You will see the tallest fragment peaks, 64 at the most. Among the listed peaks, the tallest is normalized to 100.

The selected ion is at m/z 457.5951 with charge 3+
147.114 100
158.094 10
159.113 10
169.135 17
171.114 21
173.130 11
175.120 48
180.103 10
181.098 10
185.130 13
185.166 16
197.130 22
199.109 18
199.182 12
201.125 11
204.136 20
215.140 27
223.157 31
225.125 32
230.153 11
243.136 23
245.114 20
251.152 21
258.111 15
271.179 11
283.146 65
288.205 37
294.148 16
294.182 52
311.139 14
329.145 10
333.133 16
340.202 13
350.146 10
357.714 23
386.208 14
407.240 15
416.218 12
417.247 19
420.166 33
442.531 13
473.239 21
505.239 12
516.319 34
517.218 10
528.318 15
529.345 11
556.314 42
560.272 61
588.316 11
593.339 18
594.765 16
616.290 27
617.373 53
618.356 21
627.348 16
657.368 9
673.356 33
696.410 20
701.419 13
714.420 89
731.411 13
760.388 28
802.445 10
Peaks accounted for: {"y1-NH3": 158.09, "y1": 175.12, "internal AAN(deam)": 258.11, "b3": 271.18, "y2": 288.21, "y6 2+": 357.71, "b4": 386.21, "y3": 417.25, "y4": 516.32, "a6": 528.32, "b6": 556.31, "y5": 617.37, "b7": 657.37, "y6-H2O": 696.41, "y6": 714.42}
Assignment: KAAN(deam)AVTPTVELR, probability 0.85; or anything else, probability 0.15
Mods: deamidation on N4
Backbone bonds with an ion: 9 of 12
Precursor neutral mass: 1369.763 Da

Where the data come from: Derived from Bombyx mori. Recorded for this sample: material: whole animal; time: egg, freshly laid (white); stage: egg. The peptides result from digestion with trypsin. The peptide ions were fragmented by HCD; the mass spectrometer was Orbitrap Exploris 480.